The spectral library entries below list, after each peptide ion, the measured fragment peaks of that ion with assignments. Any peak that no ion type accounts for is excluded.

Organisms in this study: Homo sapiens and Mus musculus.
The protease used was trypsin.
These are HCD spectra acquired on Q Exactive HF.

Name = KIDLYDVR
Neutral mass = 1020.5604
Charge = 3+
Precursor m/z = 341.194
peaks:
productMz = 136.076 | abundance = 100 | id = imm. Y;
productMz = 158.092 | abundance = 6 | id = y1-17;
productMz = 175.119 | abundance = 21 | id = y1;
productMz = 187.107 | abundance = 9 | id = internal DV-28;
productMz = 214.191 | abundance = 7 | id = a2;
productMz = 215.102 | abundance = 2 | id = internal DV;
productMz = 224.176 | abundance = 2 | id = b2-18;
productMz = 257.160 | abundance = 3 | id = y2-17;
productMz = 274.187 | abundance = 64 | id = y2;
productMz = 329.219 | abundance = 1 | id = a3;
productMz = 339.203 | abundance = 4 | id = b3-18;
productMz = 357.213 | abundance = 10 | id = b3;
productMz = 371.203 | abundance = 2 | id = y3-18;
productMz = 389.214 | abundance = 32 | id = y3;
productMz = 442.302 | abundance = 13 | id = a4;
productMz = 452.287 | abundance = 2 | id = b4-18;
productMz = 470.296 | abundance = 9 | id = b4;
productMz = 552.278 | abundance = 4 | id = y4
END
Reliability: 0.99